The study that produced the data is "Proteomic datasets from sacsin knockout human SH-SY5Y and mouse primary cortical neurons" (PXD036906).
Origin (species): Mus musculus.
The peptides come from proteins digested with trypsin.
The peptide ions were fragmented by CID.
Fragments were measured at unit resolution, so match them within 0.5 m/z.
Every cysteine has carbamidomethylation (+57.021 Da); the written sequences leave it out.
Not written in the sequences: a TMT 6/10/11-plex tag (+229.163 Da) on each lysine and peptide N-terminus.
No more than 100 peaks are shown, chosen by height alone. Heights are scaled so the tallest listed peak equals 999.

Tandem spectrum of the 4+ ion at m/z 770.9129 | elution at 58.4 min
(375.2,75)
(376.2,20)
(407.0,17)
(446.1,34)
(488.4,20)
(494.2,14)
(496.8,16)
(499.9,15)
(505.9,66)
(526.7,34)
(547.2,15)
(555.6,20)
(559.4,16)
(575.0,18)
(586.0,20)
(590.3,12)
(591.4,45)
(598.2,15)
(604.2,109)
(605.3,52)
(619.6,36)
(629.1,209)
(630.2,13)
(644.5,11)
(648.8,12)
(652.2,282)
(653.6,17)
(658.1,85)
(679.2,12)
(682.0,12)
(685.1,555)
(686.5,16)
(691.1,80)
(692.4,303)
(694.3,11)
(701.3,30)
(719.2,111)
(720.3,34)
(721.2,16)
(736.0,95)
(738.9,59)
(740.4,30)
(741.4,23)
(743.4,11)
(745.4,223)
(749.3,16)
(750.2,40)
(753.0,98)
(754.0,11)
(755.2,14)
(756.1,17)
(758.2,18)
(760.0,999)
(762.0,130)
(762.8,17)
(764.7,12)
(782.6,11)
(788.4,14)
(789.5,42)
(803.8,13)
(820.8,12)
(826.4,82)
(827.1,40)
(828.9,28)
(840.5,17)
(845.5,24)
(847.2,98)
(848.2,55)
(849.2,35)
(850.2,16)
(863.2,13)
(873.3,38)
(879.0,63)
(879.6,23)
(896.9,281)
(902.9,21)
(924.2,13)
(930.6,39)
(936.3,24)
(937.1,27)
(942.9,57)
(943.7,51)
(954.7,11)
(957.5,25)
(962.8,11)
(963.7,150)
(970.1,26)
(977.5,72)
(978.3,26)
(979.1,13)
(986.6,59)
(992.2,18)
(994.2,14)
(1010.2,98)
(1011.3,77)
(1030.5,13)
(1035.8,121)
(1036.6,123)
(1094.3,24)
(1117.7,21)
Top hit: AKEPDTGPEPPPPLSVYQN[Deamidated]GTATVR
Posterior probability: 0.95
Theoretical neutral mass: 3079.6232 Da
Error: -0.2 ppm
Bonds covered: 9 of 24
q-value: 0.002
Protein: Caskin-1 (Caskin1, Q6P9K8)
Measured neutral mass: 3079.622 Da
Order not shown by the fragments: A1-E9, P10-L14, G20-T21, T23-R25
Fragment ions:
ion	m/z
y(3)	375.2
y(4)	446.1
y(6)	604.2
y(7)	719.2
y(8)	847.2
y(9)	1010.2
b(9)²⁺	692.4
b(14)²⁺	942.9
b(15)²⁺	986.6
b(16)²⁺	1035.8
y(3) iso1	376.2
y(6) iso1	605.3
y(7) iso1	720.3
y(8) iso1	848.2
y(9) iso1	1011.3